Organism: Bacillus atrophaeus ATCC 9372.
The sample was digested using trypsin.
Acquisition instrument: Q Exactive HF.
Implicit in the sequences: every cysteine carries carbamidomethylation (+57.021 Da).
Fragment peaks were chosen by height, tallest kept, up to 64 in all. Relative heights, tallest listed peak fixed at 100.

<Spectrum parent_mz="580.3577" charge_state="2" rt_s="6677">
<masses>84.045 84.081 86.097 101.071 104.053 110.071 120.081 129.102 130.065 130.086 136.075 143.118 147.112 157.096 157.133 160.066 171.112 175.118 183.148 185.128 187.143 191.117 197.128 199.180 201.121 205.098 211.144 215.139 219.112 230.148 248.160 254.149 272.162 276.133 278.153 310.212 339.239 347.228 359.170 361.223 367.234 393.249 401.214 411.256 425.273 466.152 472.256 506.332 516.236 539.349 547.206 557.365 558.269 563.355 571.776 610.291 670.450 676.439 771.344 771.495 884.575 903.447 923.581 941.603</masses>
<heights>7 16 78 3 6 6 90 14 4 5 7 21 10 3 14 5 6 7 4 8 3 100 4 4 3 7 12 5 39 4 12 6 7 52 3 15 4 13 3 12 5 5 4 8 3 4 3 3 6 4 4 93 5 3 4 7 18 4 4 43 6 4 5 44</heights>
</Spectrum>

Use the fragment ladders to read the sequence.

The precursor m/z of 580.3577 at charge 2+ translates to a neutral mass of 1158.701 Da.

y series (read from the C-terminus; start 19.018, water plus a proton):
y1 147.112: +128.094 = K
y2 248.160: +101.048 = T
y3 347.228: +99.068 = V
y5 557.365: +210.137 = possibly L/I + P
y6 670.450: +113.085 = L/I
y7 771.495: +101.045 = T
y8 884.575: +113.080 = L/I
y9 941.603: +57.028 = G
From the last y ion up to MH+: 218.11 = possibly A + F

The b series goes from the N-terminus, and its starting value is a proton (1.007):
b2 219.112: +218.105 = possibly A + F
b3 276.133: +57.021 = G

These steps get as far as [218.105]GLTL[210.137]VTK, leaving the gaps open. Read L as L or I.

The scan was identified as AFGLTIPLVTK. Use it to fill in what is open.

The gap of 218.105 is AF, calculated 218.106.
The gap of 210.137 is PL, calculated 210.137.
Peptide mass: 1158.701 Da (calculated).

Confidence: 99%
Interpreted peaks:
| m/z | ion |
|---|---|
| 84.081 | immonium K-NH3 |
| 86.097 | immonium L/I |
| 120.081 | immonium F |
| 129.102 | y1-H2O |
| 130.086 | y1-NH3 |
| 143.118 | int GL-CO |
| 147.112 | y1 |
| 171.112 | int GL |
| 183.148 | int IP-CO |
| 187.143 | int LT-CO |
| 191.117 | a2 |
| 197.128 | int LT-H2O |
| 201.121 | int VT |
| 205.098 | int FG |
| 211.144 | int IP |
| 215.139 | int LT |
| 219.112 | b2 |
| 230.148 | y2-H2O |
| 248.160 | y2 |
| 254.149 | int GLT-H2O |
| 272.162 | int GLT |
| 276.133 | b3 |
| 310.212 | int PLV |
| 347.228 | y3 |
| 411.256 | int PLVT |
| 425.273 | int LTIP |
| 472.256 | b5-H2O |
| 539.349 | y5-H2O |
| 557.365 | y5 |
| 670.450 | y6 |
| 771.495 | y7 |
| 884.575 | y8 |
| 923.581 | y9-H2O |
| 941.603 | y9 |